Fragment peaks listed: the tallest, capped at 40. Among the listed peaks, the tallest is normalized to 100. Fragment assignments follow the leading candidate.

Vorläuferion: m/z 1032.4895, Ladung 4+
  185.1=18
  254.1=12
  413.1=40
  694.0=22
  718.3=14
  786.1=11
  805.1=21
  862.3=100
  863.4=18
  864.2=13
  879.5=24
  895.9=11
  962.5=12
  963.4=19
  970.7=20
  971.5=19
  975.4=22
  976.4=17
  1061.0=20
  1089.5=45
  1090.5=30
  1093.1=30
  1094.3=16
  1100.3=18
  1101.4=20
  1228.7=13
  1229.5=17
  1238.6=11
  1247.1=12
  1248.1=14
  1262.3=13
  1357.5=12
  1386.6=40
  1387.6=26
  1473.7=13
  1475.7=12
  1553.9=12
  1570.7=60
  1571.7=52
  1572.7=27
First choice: no peptide assigned
Observed mass: 4125.929 Da

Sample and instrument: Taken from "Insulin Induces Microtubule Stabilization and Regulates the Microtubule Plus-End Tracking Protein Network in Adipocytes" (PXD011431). The study's record names Rattus norvegicus and Mus musculus. MS2 resolution: low (0.5 m/z tolerance).